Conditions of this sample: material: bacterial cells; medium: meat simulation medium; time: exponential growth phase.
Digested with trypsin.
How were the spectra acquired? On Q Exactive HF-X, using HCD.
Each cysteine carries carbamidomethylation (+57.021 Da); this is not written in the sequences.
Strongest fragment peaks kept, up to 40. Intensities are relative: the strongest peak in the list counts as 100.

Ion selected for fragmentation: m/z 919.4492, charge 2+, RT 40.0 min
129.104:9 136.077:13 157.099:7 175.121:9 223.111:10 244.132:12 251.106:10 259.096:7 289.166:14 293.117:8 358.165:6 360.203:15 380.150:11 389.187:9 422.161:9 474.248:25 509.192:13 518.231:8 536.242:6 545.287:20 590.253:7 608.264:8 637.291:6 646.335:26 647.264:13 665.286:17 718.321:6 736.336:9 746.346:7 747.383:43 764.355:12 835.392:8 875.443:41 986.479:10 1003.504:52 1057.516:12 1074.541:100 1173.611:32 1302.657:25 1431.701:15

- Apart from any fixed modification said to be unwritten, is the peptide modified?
  No, none.

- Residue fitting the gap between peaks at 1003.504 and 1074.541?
  Taking the difference yields 71.037, in agreement with alanine (A), residue mass 71.037.

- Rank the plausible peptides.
  GVSYEEVAQQTTANANR, probability 0.99

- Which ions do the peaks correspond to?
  {"129.104": "a2", "136.077": "immonium Y", "157.099": "b2", "175.121": "y1", "223.111": "int(SY-CO)", "244.132": "b3", "251.106": "int(SY)", "259.096": "int(EE)", "289.166": "y2", "293.117": "int(YE)", "358.165": "int(EEV)", "360.203": "y3", "380.150": "int(SYE)", "389.187": "b4-H2O", "422.161": "int(YEE)", "474.248": "y4", "509.192": "int(SYEE)", "518.231": "b5-H2O", "536.242": "b5", "545.287": "y5", "637.291": "a6", "646.335": "y6", "665.286": "b6", "746.346": "b7-H2O", "747.383": "y7", "764.355": "b7", "835.392": "b8", "875.443": "y8", "986.479": "y9-NH3", "1003.504": "y9", "1057.516": "y10-NH3", "1074.541": "y10", "1173.611": "y11", "1302.657": "y12", "1431.701": "y13"}

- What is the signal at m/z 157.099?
  m/z 157.099 is assigned as b2, that is, the first 2 residues (GV), charge 1+.